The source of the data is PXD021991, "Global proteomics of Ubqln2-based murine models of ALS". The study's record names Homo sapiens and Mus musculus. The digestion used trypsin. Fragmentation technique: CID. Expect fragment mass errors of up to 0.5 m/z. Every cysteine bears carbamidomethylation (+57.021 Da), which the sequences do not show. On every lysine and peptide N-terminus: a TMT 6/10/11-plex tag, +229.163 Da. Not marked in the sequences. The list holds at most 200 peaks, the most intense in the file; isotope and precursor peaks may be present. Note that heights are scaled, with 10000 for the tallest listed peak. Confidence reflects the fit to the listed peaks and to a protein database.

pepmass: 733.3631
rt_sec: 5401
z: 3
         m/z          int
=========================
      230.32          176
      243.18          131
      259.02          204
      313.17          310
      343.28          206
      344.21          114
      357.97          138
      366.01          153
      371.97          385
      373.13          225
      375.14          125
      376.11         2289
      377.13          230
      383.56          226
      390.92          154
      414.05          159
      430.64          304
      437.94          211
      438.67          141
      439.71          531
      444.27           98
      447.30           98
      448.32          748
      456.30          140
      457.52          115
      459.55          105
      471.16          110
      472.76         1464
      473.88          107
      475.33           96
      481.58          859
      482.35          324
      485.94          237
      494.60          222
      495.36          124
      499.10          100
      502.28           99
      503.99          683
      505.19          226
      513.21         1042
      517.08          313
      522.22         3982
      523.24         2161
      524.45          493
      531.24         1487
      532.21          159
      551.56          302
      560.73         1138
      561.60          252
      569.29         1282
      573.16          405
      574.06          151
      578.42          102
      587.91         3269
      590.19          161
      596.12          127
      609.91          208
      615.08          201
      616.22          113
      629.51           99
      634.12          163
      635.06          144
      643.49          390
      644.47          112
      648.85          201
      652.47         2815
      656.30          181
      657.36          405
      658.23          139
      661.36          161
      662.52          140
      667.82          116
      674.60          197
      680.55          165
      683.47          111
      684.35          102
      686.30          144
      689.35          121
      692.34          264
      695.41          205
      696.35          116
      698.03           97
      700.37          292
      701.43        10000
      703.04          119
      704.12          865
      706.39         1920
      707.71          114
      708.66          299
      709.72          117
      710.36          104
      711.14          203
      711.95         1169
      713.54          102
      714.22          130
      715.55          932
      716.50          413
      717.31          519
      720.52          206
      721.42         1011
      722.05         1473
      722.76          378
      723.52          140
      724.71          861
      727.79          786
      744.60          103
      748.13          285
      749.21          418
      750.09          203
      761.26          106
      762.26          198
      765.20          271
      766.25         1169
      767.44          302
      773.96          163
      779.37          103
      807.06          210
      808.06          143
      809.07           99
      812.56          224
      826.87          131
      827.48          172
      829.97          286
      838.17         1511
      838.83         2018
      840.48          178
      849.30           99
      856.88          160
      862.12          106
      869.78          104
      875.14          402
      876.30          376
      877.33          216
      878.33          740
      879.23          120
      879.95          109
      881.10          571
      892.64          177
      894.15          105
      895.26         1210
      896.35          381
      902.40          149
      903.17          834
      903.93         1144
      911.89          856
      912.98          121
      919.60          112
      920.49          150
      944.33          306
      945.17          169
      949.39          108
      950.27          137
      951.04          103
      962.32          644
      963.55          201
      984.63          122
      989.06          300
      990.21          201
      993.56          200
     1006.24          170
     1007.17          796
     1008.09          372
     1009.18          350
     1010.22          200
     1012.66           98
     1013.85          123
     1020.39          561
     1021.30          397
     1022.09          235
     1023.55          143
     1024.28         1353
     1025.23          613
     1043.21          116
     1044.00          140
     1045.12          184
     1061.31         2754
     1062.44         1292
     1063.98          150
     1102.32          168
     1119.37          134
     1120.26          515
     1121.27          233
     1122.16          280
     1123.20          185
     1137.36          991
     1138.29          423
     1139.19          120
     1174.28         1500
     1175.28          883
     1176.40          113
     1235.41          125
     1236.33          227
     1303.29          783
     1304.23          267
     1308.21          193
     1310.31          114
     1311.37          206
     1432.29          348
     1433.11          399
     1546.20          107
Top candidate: DVEMGNSVIEENEM(+15.99)K
Reliability: 99%
Mods: oxidation on M14; Formula: C85[13C]8H154N20[15N]2O34S2; Calculated monoisotopic mass: 2197.0648 Da; Mass error: +1.2 ppm; Share of listed intensity explained: 37%; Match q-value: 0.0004; Order taken from the database: D1-E3, G5-S7, N12-E13
Annotation: 376.11 y1, 377.13 y1 iso1, 383.56 y4^2+, 472.76 b7-H2O^2+, 481.58 b7^2+, 522.22 b8-H2O^2+, 531.24 b8^2+, 560.73 y7-NH3^2+ or y7-H2O^2+, 569.29 y7^2+, 573.16 b3, 574.06 b3 iso1, 587.91 b9^2+, 652.47 b10^2+, 704.12 b4, 749.21 y4-NH3, 750.09 y4-NH3 iso1, 766.25 y4, 767.44 y4 iso1, 838.83 b13^2+, 895.26 y5, 896.35 y5 iso1, 911.89 b14^2+, 962.32 b7, 1024.28 y6, 1025.23 y6 iso1, 1061.31 b8, 1062.44 b8 iso1, 1137.36 y7, 1138.29 y7 iso1